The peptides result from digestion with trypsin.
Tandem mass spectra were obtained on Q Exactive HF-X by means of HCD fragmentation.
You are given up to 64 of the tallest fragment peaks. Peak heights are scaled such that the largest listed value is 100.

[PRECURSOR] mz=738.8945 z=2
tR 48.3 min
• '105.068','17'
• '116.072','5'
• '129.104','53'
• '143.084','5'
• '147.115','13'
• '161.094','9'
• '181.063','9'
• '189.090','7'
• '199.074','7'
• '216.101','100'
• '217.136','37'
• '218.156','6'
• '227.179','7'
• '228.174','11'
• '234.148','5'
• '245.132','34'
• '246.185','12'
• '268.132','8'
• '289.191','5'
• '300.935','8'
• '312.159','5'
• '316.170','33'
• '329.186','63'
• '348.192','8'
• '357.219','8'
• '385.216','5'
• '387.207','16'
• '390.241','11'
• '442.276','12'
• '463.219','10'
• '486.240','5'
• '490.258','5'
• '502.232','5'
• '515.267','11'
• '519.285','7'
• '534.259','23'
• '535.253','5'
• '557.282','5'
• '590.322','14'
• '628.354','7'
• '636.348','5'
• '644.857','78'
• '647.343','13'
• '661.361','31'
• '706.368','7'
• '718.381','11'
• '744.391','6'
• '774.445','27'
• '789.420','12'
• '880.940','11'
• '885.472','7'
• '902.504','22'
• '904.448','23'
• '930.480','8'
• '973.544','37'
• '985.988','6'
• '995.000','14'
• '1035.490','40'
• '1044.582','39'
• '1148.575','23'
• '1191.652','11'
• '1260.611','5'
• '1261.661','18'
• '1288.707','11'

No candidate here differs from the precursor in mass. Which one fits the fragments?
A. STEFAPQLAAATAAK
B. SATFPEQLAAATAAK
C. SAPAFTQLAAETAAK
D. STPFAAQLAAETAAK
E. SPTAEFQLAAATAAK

Answer: D (STPFAAQLAAETAAK). Looking at matched b and y ions, we get 6 for A, 4 for B, 8 for C, 14 for D and 4 for E.

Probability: 90%
Peak annotations:
m/z 129.104: y1-H2O
m/z 147.115: y1
m/z 161.094: a2
m/z 189.090: b2
m/z 218.156: y2
m/z 268.132: b3-H2O
m/z 289.191: y3
m/z 316.170: internal-PFA
m/z 385.216: internal-LAAE
m/z 387.207: internal-PFAA
m/z 390.241: y4
m/z 486.240: b5-H2O
m/z 515.267: internal-PFAAQ
m/z 519.285: y5
m/z 557.282: b6-H2O
m/z 590.322: y6
m/z 628.354: internal-PFAAQL
m/z 636.348: y13-NH3 2+
m/z 644.857: y13 2+
m/z 661.361: y7
m/z 774.445: y8
m/z 885.472: y9-NH3
m/z 902.504: y9
m/z 973.544: y10
m/z 1044.582: y11
m/z 1191.652: y12
m/z 1288.707: y13
Apparently also in the isolation window: SQLLMDAAIADNSK [z=2] - b2 216.101, y2 234.148, b3 329.186, y3 348.192, y4 463.219, y5 534.259, y6 647.343, y7 718.381, y8 789.420, y9 904.448, y10 1035.490, y11 1148.575, y12 1261.661